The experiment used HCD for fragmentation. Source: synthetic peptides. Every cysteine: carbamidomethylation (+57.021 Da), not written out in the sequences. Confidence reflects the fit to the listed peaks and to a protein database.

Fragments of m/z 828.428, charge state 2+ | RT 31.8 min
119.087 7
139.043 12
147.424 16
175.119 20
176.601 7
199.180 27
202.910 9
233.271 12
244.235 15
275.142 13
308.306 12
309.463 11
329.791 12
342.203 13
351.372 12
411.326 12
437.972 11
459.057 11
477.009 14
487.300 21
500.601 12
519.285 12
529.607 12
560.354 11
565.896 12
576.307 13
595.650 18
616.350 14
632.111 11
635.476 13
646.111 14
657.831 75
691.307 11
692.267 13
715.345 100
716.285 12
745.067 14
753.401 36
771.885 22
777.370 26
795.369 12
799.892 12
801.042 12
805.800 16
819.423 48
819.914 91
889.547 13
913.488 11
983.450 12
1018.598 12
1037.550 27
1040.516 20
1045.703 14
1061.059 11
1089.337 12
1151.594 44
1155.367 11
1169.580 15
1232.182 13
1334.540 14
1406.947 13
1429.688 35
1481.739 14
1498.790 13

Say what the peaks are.
y1 at 175.119; y4 at 487.300; y6 at 753.401; y9 at 1037.550; y10 at 1151.594; y11²⁺ at 657.831; y12 at 1429.688; y12²⁺ at 715.345; y13²⁺ at 771.885; b3 at 342.203; b9 at 1040.516; b13 at 1481.739; a2 at 199.180; parent-H2O²⁺ at 819.423; parent-NH3²⁺ at 819.914

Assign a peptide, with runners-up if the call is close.
1. IIDYNGNLHEALQR - 0.99

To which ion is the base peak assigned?
The m/z 715.345 peak is y12²⁺, meaning the last 12 residues (DYNGNLHEALQR), charge 2+.

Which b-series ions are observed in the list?
b3, b9 and b13.